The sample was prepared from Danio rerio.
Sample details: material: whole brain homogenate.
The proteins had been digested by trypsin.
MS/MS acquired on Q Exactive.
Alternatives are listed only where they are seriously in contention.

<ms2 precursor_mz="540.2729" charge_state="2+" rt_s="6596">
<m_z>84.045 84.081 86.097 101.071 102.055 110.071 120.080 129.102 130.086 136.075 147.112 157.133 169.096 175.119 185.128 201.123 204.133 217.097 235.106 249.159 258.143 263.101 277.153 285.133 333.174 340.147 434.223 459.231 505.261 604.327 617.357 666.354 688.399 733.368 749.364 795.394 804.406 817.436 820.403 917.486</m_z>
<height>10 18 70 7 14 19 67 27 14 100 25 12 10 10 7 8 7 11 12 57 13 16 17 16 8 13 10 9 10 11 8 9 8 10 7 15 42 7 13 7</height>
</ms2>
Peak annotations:
ion	m/z
y1 +K	147.112
y6	617.357
y7 +A	688.399
y8 +E	817.436
b2 +FD	263.101
y1-H2O	129.102
y1-NH3	130.086
y2-NH3	258.143
a2	235.106
Imm-E-H2O	84.045
Imm-K-NH3	84.081
Imm-L/I	86.097
Imm-Q	101.071
Imm-E	102.055
Imm-F	120.080
Putative peptide: FDEAAASLQK
Conf.: 90%
Other contenders: none found
Chemical formula: C47H74N12O17 | Calculated mass: 1078.5295 Da | Precursor error: +1.6 ppm | Matched intensity: 42% | From protein: Gamma-soluble NSF attachment protein (napga, F1RC32) | Organism: Danio rerio | Neutral mass: 1078.531 Da | Order not shown by the fragments: F1-D2, A5-Q9
Further peaks fit a co-eluting peptide: YLAEVATGEK [z=2] - b2 277.153, y3 333.174, y4 434.223, y5 505.261, y6 604.327, y7 733.368, y8 804.406, y9 917.486